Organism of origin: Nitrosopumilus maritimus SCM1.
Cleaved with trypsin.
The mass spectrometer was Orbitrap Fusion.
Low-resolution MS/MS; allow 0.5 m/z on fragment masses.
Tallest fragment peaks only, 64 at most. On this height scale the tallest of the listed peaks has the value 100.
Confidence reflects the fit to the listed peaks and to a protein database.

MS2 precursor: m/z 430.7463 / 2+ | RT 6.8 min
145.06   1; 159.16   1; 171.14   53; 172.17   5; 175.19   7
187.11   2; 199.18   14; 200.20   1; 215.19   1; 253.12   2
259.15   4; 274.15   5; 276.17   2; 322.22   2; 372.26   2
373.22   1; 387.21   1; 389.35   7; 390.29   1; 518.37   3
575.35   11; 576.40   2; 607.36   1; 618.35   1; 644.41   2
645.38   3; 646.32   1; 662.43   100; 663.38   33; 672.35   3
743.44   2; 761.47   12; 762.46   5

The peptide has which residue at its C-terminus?
That is arginine (R).

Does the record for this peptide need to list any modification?
Nope.

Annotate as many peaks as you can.
a2 = 171.14; y1 = 175.19; b2 = 199.18; y2-NH3 = 259.15; y3 = 389.35; y3 M+1 = 390.29; y4 = 518.37; y5 = 575.35; y5 M+1 = 576.40; y6-H2O = 644.41; y6-NH3 = 645.38; y6-NH3 M+1 = 646.32; y6 = 662.43; y6 M+1 = 663.38; y7 = 761.47; y7 M+1 = 762.46

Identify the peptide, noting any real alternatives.
  VVSGELTR	99%

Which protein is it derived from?
Copper-containing nitrite reductase (Nmar_1354, A9A2L1), residues 214 to 221.

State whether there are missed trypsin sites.
No site was missed.

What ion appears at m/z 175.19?
mz=175.19; ion=y1; description=the last residue (R), charge 1+